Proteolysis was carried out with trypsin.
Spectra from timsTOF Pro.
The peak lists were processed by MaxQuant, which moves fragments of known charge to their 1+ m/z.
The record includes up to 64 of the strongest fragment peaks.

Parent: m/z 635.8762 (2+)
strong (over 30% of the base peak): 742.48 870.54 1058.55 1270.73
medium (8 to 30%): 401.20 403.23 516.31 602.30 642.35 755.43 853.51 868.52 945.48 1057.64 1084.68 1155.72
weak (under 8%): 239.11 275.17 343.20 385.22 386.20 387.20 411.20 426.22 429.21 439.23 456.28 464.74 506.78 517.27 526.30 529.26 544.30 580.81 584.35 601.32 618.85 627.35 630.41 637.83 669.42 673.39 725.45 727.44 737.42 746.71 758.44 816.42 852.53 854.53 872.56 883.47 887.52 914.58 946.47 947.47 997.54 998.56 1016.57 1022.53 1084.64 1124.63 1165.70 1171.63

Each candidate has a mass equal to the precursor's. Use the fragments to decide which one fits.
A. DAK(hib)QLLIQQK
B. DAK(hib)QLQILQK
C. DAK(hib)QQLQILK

A; DAK(hib)QLLIQQK. Counting the matched b and y ions gives 13 for A, 9 for B and 7 for C.

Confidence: high
Ions assigned:
- y2, 275.17
- int(K(hib)Q), 343.20
- y3-H2O, 385.22
- y3-NH3, 386.20
- b3, 401.20
- y3, 403.23
- int(K(hib)QL), 456.28
- y4, 516.31
- b4, 529.26
- precursor-NH3^2+, 627.35
- b5, 642.35
- y6-NH3, 725.45
- a6, 727.44
- b6-H2O, 737.42
- y6, 742.48
- b6, 755.43
- y7-NH3, 853.51
- b7, 868.52
- y7, 870.54
- y8, 1084.68
- b9, 1124.63
- y9, 1155.72
- precursor, 1270.73